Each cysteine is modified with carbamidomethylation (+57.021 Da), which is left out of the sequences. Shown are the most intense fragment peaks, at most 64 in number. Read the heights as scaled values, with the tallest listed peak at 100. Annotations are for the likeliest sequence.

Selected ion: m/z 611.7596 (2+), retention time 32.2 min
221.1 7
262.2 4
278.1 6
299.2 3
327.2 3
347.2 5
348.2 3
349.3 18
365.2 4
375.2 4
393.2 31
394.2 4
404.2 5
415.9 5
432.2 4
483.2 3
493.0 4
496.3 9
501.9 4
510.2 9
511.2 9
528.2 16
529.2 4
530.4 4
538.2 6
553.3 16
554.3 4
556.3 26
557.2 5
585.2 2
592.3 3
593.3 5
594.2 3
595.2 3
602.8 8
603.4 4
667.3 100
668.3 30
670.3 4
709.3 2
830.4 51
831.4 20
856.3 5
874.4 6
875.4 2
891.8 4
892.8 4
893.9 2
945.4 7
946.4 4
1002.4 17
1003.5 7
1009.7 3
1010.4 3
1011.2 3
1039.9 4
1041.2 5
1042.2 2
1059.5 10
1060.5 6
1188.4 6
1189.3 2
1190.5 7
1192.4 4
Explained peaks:
  262.2 y2 +SR
  349.3 y3 +S
  496.3 y4 +F
  553.3 y5 +G
  667.3 y7 +GG
  830.4 y8 +Y
  945.4 y9 +D
  1002.4 y10 +G
  1059.5 y11 +G
  221.1 b2 +YG
  278.1 b3 +G
  393.2 b4 +D
  556.3 b5 +Y
  670.3 b7 +GG
  874.4 b9 +GF
  592.3 y6-H2O
  593.3 y6-NH3
  375.2 b4-H2O
  538.2 b5-H2O
  709.3 b8-H2O
  856.3 b9-H2O
  365.2 a4
  528.2 a5
  585.2 a6
  602.8 parent-H2O 2+
  394.2 b4 iso1
  554.3 y5 iso1
  557.2 b5 iso1
  668.3 y7 iso1
  831.4 y8 iso1
  875.4 b9 iso1
  946.4 y9 iso1
  1003.5 y10 iso1
  1060.5 y11 iso1
Best match: YGGDYGGGFSSR
P(correct): 0.99
Next best: none
Mods: none | Chemical formula: C53H71N15O19 | Calculated mass: 1221.5051 Da | Error: -0.3 ppm | Intensity explained: 78% | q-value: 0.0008 | Measured neutral mass: 1221.505 Da

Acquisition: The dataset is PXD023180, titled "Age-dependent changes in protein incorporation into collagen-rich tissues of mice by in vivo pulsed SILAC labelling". Sample organism: Mus musculus. Enzymatic digestion was performed using trypsin. Precursors were fragmented using CID. Fragment tolerance: 0.5 m/z.